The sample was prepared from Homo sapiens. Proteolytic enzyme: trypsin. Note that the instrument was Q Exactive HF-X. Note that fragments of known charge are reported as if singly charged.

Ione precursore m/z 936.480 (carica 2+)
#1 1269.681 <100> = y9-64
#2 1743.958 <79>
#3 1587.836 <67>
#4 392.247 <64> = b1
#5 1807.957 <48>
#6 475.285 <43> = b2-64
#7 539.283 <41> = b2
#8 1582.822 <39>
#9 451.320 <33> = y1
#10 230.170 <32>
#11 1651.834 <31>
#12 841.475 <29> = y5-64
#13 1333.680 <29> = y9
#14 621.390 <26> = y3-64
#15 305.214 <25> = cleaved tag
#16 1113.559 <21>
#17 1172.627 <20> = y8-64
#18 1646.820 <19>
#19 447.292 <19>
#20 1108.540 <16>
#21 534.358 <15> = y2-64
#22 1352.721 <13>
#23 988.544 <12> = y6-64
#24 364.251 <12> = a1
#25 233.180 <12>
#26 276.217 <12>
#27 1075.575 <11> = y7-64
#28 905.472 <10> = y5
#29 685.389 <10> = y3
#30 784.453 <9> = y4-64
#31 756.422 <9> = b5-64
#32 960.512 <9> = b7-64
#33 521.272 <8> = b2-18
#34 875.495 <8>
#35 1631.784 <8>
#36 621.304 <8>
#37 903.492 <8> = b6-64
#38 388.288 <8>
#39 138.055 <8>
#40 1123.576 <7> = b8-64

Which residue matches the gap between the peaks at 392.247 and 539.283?
A difference of 147.036 is observed; it matches methionine (M) with oxidation, residue mass 147.035.

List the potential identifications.
[+304.2071]-SM[+15.9949]PPSFGYSM[+15.9949]K[+304.2071]
Confidence: high, 99%

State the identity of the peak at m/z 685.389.
m/z 685.389 represents y3, namely the last 3 residues (SMK), charge 1+.

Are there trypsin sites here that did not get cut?
There are none.